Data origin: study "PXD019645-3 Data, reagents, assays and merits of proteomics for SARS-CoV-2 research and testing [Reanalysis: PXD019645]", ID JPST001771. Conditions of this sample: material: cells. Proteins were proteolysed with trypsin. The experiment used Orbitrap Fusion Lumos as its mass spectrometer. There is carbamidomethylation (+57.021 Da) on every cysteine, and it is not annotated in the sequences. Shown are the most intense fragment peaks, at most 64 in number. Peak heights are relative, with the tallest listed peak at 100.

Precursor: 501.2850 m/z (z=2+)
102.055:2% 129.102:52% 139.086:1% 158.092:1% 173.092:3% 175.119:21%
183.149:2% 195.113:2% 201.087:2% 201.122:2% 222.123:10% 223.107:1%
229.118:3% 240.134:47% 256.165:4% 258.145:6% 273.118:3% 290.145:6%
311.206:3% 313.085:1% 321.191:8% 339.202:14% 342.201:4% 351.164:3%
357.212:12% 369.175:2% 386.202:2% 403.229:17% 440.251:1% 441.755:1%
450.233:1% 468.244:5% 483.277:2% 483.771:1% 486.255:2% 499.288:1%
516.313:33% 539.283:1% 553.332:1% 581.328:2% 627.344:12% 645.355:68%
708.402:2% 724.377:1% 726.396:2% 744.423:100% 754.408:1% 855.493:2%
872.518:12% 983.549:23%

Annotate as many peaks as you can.
- 175.12: y1 +R
- 290.15: y2 +D
- 403.23: y3 +L
- 516.31: y4 +L
- 645.36: y5 +E
- 744.42: y6 +V
- 872.52: y7 +K
- 258.15: b2 +EK
- 357.21: b3 +V
- 486.26: b4 +E
- 158.09: y1-NH3
- 273.12: y2-NH3
- 386.20: y3-NH3
- 499.29: y4-NH3
- 627.34: y5-H2O
- 855.49: y7-NH3
- 240.13: b2-H2O
- 339.20: b3-H2O
- 468.24: b4-H2O
- 581.33: b5-H2O
- 102.06: a1
- 201.12: int VE-CO
- 229.12: int VE
- 342.20: int VEL

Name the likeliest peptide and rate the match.
  EKVELLDR, probability 99%

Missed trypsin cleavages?
Cleavage was missed after K2, for a total of 1.

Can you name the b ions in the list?
b2, b3 and b4.